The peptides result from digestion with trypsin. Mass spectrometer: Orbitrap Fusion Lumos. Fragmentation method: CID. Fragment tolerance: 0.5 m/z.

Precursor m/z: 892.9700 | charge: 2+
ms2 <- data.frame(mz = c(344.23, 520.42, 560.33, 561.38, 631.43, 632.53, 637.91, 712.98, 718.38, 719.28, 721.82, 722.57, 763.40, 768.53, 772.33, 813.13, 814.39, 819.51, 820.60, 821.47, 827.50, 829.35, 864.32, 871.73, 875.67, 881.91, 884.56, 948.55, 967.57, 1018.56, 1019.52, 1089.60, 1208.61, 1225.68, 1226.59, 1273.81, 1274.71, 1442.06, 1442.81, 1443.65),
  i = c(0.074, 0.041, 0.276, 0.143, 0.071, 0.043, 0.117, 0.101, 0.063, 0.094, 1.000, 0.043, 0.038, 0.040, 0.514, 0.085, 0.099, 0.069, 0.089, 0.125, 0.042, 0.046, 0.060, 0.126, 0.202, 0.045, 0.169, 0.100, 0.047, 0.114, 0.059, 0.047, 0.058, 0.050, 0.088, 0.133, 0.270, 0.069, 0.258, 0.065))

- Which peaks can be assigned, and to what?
  344.23 (b3), 560.33 (y3), 631.43 (y4), 718.38 (y5), 721.82 (y13++), 772.33 (y14++), 819.51 (y6), 821.47 (b9-NH3), 948.55 (b10-H2O), 1018.56 (y8), 1019.52 (y8 iso1), 1089.60 (y9), 1208.61 (b13-NH3), 1225.68 (b13), 1273.81 (y11)

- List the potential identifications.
  NQTPAPSAAQTSAPSK[+229.1629]
Probability correct: 0.99
Competing matches: nothing close